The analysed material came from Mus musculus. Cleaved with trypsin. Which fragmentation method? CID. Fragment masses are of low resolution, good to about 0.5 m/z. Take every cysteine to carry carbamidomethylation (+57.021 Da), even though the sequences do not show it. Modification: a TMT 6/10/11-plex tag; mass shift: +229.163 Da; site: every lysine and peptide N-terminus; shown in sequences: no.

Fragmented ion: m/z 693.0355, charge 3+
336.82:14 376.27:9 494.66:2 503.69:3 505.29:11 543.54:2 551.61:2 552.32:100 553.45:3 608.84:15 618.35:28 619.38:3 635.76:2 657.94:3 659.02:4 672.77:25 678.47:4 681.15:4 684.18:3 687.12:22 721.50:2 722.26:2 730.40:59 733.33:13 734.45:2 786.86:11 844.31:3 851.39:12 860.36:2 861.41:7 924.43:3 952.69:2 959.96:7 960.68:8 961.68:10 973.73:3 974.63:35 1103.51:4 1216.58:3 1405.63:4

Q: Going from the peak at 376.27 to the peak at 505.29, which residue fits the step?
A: Difference 129.02, in line with glutamate (E) (residue mass 129.04).

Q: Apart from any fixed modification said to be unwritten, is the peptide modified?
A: No, none to report.

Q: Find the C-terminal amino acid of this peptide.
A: Lysine (K).

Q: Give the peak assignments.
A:
| m/z | ion |
|---|---|
| 376.27 | y1 +K |
| 505.29 | y2 +E |
| 618.35 | y3 +L |
| 733.33 | y4 +D |
| 861.41 | y5 +Q |
| 974.63 | y6 +I |
| 1405.63 | y11 |
| 336.82 | b5²⁺ |
| 494.66 | b9²⁺ |
| 1103.51 | b10 +D |
| 552.32 | b10²⁺ |
| 1216.58 | b11 +I |
| 608.84 | b11²⁺ |
| 672.77 | b12²⁺ +Q |
| 730.40 | b13²⁺ +D |
| 786.86 | b14²⁺ +L |
| 851.39 | b15²⁺ +E |
| 721.50 | b13-H2O²⁺ |
| 687.12 | parent-H2O³⁺ |
| 619.38 | y3+i |
| 734.45 | y4+i |

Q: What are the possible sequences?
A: GGRGDTGSADIQDLEK
Reliability: 99%
Other possibilities: n/a

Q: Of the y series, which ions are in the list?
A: y1, y2, y3, y4, y5, y6 and y11.

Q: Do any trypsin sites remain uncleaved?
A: 1 (after R3).

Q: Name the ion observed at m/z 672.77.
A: mz=672.77; ion=b12²⁺; description=the first 12 residues (GGRGDTGSADIQ), charge 2+